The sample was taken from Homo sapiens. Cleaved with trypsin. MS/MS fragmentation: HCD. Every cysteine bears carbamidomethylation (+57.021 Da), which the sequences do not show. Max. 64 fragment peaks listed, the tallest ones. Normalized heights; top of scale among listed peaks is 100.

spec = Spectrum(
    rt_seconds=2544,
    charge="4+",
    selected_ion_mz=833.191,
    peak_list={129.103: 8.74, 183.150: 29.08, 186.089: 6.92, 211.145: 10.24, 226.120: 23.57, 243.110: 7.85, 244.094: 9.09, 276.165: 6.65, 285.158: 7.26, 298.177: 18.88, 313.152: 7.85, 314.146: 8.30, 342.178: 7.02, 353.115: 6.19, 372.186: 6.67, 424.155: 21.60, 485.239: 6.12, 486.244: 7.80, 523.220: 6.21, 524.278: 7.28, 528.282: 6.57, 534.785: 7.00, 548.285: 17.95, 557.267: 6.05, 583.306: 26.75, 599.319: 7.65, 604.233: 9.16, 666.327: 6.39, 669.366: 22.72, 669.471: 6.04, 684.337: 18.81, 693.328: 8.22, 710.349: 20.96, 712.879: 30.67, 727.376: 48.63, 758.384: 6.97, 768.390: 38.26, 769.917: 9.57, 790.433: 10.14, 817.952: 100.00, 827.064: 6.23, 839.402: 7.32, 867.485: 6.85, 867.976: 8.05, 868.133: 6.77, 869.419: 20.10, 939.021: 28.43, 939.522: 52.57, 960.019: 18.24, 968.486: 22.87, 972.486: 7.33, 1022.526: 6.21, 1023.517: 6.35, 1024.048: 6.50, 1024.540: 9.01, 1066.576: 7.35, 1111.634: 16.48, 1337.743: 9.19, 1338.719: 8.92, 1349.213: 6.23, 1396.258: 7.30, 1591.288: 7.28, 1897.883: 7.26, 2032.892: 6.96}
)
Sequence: NKENLQPQSSGVQGQVPISPEPLQRPEMLK at M+1
Estimated probability: 90%
Mods: none
Theoretical neutral mass: 3327.7245 Da
Matched intensity: 43%
Backbone bonds with an ion: 10 of 29
Protein's organism: Homo sapiens
Precursor neutral mass: 3328.735 Da (M+1 peak)
Fragment matches:
| m/z | ion |
|---|---|
| 129.103 | y1-H2O |
| 226.120 | b2-NH3 |
| 285.158 | int(GVQ) |
| 298.177 | int(PIS) |
| 313.152 | int(PQS) |
| 314.146 | int(QGQ) |
| 342.178 | int(GVQG) |
| 372.186 | b3 |
| 485.239 | int(ENLQ) |
| 599.319 | b5 |
| 669.366 | y11^2 |
| 710.349 | b6-NH3 |
| 712.879 | y12^2 |
| 727.376 | b6 |
| 817.952 | y14^2 |
| 839.402 | b16-NH3^2 |
| 867.485 | y15^2 |
| 868.133 | y24^3 |
| 960.019 | y17^2 |
| 1024.048 | y18^2 |
| 1111.634 | y9 |
| 1337.743 | y11 |